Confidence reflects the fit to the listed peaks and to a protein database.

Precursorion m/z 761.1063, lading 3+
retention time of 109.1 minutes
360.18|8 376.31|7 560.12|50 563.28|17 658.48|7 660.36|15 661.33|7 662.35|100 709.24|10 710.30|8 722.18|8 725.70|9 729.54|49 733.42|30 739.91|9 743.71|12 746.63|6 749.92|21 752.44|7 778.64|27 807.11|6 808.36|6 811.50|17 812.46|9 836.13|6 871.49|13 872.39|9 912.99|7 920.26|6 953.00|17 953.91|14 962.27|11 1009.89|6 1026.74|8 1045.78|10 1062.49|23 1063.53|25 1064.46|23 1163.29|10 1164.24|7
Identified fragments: y1 = 376.31, y6^2 = 560.12, b4 = 660.36, b4 iso1 = 661.33, b11-18^2 = 709.24, y2 = 733.42, b5 = 807.11, y10^2 = 811.50, y12^2 = 912.99, b6 = 920.26, y13^2 = 962.27, b8 = 1163.29, b8 iso1 = 1164.24
Call: (+229.16)-EVSDFIQDSGQIK(+229.16)K(+229.16) (0.99)
Elemental formula: C93[13C]12H172N21[15N]3O31
Precursor mass error: +1.6 ppm
Order not shown by the fragments: S3-D4, Q7-D8, S9-I12

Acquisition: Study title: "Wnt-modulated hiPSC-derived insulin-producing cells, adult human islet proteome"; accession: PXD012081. Biological source: Homo sapiens. Sample conditions: run type: fraction series; material: hiPSC-derived pancreatic endocrine cells and adult pancreatic islets (mixed in TMT pool); extract: basic pH reversed-phase peptide fraction. Proteins were digested with trypsin. Fragment spectra were generated by CID and measured on Orbitrap Fusion. MS2 resolution: low (0.5 m/z tolerance).